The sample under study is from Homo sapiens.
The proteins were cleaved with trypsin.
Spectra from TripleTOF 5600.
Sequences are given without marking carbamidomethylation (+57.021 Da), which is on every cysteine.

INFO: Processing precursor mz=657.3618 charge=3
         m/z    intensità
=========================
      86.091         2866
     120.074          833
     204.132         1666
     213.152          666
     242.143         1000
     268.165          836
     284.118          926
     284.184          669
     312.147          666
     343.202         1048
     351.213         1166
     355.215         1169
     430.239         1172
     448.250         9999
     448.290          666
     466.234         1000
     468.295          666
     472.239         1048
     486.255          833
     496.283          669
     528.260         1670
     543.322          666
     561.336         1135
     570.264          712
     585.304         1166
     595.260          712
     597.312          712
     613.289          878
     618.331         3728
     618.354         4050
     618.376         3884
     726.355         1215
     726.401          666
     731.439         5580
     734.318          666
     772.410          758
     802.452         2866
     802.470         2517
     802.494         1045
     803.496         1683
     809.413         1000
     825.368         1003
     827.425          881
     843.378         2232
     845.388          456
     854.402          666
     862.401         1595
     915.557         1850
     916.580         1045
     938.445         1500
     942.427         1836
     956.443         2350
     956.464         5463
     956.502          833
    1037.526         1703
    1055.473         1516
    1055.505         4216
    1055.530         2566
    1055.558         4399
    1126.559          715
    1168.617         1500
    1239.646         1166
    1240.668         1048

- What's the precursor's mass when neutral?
  Computed: 1969.064 Da. Method: (m/z − 1.00728) × 3.

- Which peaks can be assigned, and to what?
  448.250  y4
731.439  y7
956.464  b9
618.354  y6
1055.530  b10
802.470  y8
915.557  y9
1037.526  b10-H2O
204.132  y2
938.445  b9-H2O
1168.617  b11
726.355  b7
430.239  y4-H2O
1239.646  b12
561.336  y5
809.413  b8-H2O
827.425  b8
268.165  b3
597.312  b6
496.283  b5

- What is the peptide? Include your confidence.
  1. LPGEVTETEVIALGLPFGK	0.99

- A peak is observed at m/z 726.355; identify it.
  That peak, m/z 726.355, is b7: the first 7 residues (LPGEVTE), charge 1+.

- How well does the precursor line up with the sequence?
  The calculated m/z comes out at 657.3663, for an error of -6.9 ppm.